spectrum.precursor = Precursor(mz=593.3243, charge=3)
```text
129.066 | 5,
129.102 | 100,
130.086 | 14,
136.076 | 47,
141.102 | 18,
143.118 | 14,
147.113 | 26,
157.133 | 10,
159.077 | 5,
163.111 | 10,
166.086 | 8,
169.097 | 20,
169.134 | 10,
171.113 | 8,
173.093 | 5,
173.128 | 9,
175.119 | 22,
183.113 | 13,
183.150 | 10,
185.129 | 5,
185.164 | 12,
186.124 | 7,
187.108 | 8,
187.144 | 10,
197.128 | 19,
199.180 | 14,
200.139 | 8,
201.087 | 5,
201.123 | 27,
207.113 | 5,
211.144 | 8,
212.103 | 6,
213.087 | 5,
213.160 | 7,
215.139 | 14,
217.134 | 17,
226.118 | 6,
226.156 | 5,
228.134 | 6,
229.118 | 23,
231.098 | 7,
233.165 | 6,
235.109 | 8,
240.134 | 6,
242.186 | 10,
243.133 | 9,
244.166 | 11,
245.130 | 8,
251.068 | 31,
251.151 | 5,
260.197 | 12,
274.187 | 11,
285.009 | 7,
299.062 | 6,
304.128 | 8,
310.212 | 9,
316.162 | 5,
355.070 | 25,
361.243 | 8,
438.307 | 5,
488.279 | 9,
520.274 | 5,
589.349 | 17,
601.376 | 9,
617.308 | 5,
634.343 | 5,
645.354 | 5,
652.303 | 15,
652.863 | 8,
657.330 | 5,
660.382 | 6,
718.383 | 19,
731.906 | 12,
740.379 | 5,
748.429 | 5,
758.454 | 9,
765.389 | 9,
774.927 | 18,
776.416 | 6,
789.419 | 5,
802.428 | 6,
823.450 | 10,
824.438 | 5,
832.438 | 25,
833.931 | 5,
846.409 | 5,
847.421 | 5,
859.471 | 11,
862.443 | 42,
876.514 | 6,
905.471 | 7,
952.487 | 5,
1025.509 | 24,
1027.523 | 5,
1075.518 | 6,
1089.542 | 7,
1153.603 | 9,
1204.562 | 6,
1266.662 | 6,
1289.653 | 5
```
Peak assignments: 136.08 imm. Y, 141.10 a2, 169.10 b2, 175.12 y1, 310.21 int(PVL), 316.16 b3, 438.31 int(PVLK), 652.30 y5, 731.91 y12^2+, 765.39 y6, 802.43 b14^2+, 862.44 y7, 1025.51 y8, 1153.60 y9
Proposed peptide: APFPVLKYPLANYER - 99%
Precursor mass error: -2.9 ppm
Intensity explained: 21%
Bonds covered: 8 of 14
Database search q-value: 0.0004
Measured neutral mass: 1776.951 Da
Order not fixed by the main ion series: A1-P2, P4-L6, A11-E14

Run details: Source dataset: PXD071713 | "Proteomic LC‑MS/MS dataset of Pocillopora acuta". Biological source: Pocillopora acuta. Peptides were generated by digestion with trypsin. The spectra come from Q Exactive HF, and fragmentation was by HCD.